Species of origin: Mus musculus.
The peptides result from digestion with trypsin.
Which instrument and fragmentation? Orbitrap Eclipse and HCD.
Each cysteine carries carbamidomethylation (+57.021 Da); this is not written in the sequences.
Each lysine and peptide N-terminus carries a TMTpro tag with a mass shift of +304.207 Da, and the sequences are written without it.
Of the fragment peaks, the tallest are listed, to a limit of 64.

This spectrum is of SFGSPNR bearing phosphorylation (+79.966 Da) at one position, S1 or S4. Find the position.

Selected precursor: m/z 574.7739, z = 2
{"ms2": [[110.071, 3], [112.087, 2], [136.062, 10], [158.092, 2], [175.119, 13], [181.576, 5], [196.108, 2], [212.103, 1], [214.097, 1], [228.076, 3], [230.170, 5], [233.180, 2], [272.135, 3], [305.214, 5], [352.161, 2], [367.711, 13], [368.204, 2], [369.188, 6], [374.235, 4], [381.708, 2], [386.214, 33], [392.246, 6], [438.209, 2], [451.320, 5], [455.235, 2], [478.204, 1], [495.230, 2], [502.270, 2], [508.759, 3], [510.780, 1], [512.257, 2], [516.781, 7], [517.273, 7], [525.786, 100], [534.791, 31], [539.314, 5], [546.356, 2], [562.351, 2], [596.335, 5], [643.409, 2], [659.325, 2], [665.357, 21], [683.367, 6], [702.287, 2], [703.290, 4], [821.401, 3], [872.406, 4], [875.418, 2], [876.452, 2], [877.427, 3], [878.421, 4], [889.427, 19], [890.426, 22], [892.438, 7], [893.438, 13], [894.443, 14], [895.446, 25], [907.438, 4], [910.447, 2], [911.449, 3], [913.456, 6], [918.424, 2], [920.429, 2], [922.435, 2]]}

A fit to b1 at 392.246, b2 at 539.314 and b3 at 596.335 is obtained with S4 and not with S1. The location is S4: SFGS(+79.97)PNR.

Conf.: high, 99%
Peak identities:
* 112.09 = imm(R-17)
* 158.09 = y1-17
* 175.12 = y1
* 212.10 = int(PN)
* 272.14 = y2-17
* 305.21 = tag ion
* 368.20 = y3-18
* 369.19 = y3-17
* 386.21 = y3
* 392.25 = b1
* 455.24 = y4-98
* 512.26 = y5-98
* 525.79 = p-98^2
* 539.31 = b2
* 596.34 = b3
* 659.33 = y6-98
* 665.36 = b4-98
* 876.45 = b6-98